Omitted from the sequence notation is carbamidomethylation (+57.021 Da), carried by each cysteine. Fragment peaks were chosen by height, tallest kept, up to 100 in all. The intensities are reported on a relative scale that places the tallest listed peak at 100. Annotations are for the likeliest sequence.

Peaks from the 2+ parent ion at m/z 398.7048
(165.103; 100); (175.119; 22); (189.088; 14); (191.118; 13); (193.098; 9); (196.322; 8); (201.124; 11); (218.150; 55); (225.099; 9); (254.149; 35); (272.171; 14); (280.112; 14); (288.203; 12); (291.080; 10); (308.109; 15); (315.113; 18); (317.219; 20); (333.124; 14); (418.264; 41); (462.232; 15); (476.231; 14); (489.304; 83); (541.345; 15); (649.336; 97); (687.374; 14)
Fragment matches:
y2+: 218.150
y3+: 317.219
y4+: 418.264
y5+: 489.304
y6+: 649.336
b2+: 308.109
y2-NH3+: 201.124
a2+: 280.112
internal CAT-H2O: 315.113
internal CAT: 333.124
What it could be: {"FCATVAK": "99%"}
PTMs: only the fixed ones | Formula: C35H57N9O10S | Calculated mass: 795.3949 Da | Matched intensity: 55% | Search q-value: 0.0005 | From protein: RL18, ribosomal protein 18, 60S large ribosomal subunit (RL18, B5YMU6) | Protein positions: 46-52 | Observed mass: 795.395 Da

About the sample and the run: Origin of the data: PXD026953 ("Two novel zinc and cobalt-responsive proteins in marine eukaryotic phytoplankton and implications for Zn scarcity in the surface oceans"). Digested with trypsin. What were the spectra measured on? Q Exactive.